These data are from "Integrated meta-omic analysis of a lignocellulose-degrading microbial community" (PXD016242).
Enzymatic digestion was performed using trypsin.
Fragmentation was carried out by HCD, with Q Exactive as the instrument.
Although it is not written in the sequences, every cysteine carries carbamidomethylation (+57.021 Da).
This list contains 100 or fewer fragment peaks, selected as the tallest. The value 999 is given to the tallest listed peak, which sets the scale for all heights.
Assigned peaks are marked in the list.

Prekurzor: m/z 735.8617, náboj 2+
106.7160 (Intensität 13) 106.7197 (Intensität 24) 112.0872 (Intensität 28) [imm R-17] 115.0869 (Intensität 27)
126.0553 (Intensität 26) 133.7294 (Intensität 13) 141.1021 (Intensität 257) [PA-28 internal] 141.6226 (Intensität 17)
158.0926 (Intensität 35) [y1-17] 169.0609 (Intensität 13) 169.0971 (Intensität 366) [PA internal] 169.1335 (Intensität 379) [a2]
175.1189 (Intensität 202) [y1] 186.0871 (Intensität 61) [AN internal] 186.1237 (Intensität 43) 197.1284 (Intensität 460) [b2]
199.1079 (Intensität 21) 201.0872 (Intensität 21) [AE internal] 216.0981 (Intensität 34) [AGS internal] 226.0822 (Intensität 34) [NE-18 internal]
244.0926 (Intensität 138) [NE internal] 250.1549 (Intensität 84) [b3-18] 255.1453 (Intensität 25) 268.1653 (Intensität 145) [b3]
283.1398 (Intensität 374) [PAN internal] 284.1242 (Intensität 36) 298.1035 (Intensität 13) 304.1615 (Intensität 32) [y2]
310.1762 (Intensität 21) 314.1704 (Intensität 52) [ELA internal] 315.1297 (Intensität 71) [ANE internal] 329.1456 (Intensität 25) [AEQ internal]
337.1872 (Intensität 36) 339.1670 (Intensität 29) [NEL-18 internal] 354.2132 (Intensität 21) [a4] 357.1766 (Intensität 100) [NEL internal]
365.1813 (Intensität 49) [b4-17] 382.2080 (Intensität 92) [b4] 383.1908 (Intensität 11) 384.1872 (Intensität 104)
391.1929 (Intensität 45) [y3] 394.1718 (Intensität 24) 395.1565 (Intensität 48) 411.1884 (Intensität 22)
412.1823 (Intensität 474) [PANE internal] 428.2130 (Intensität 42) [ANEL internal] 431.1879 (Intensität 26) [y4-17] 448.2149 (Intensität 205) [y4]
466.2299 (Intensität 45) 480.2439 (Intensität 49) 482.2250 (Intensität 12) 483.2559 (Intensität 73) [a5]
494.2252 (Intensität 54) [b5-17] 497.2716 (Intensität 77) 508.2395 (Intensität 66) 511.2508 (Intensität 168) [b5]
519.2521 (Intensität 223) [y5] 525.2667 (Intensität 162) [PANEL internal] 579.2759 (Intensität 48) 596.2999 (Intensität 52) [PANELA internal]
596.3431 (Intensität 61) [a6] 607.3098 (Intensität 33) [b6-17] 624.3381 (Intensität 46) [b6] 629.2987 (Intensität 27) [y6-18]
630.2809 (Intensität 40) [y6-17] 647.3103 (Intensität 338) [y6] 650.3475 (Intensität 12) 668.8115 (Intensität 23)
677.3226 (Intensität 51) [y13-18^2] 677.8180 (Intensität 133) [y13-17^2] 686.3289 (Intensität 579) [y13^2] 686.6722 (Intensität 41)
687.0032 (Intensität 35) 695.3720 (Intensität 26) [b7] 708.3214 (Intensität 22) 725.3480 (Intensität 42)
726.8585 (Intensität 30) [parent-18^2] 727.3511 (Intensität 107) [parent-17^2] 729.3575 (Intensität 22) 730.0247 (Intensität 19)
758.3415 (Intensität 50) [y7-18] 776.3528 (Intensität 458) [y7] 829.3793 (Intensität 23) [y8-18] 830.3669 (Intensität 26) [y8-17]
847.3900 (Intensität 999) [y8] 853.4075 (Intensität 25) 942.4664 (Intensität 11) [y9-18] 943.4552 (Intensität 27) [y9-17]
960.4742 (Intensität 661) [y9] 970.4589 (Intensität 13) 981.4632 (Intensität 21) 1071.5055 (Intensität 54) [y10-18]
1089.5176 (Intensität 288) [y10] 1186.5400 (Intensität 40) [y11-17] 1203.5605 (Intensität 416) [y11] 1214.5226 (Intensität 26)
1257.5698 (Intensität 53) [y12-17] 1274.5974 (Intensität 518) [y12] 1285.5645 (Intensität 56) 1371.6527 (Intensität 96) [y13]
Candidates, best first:
  VPANELAEQAGSQ[Deamidated]R [0.99]
Modified residues: deamidation on Q13; Precursor mass error: -1.5 ppm; Intensity explained: 89%; Backbone bonds with an ion: 13 of 13; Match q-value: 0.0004; Source protein: Ketoisovalerate oxidoreductase subunit VorA (VOR) (2-oxoisovalerate oxidoreductase alpha chain) (2-oxoisovalerateferredoxin reductase subunit alpha) (COPRO5265_0787, B5Y8N7); Measured neutral mass: 1469.709 Da